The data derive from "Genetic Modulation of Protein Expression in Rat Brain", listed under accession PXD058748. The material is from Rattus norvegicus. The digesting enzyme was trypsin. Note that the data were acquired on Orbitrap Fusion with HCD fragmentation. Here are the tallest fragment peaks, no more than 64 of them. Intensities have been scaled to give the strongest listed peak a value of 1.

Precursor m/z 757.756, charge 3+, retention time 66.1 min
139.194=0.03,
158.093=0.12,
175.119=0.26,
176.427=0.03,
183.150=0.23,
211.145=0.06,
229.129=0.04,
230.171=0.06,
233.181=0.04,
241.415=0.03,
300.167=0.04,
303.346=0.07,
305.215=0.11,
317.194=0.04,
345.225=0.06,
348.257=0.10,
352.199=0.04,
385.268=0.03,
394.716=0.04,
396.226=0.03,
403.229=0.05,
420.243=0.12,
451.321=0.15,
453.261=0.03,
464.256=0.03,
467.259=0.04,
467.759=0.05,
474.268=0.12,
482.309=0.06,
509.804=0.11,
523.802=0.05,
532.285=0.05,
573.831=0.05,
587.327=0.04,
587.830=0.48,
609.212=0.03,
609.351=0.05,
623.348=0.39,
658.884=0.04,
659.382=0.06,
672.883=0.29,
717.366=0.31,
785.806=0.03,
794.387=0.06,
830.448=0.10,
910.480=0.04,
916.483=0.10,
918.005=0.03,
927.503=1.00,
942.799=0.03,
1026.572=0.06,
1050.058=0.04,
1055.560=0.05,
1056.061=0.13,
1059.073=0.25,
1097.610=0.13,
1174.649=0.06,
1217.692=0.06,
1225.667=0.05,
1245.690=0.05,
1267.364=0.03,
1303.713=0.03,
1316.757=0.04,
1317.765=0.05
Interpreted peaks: 158.09 y1-NH3; 175.12 y1; 183.15 int. PI-CO; 211.15 int. PI; 229.13 y2-NH3; 300.17 y3-NH3; 305.22 tag ion; 317.19 y3; 394.72 b4-NH3 2+; 396.23 int. QAVP; 403.23 b4 2+; 464.26 y9 2+; 467.26 b5 2+; 523.80 b6 2+; 532.29 y5; 587.83 b7 2+; 623.35 b8 2+; 659.38 b3-NH3; 672.88 b9 2+; 717.37 y7; 830.45 y8; 910.48 y9-NH3; 916.48 b5-NH3; 927.50 y9; 1026.57 y10; 1097.61 y11; 1174.65 b7; 1217.69 a8; 1225.67 y12; 1245.69 b8
Ranking: {"(+304.21)-SRQEQIQAVPIANSQAAR": "99%"}
Modified residues: a TMTpro tag on the N-terminus
Matched intensity: 67%
Cleavages seen: 11 of 17
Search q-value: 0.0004
Neutral mass: 2270.246 Da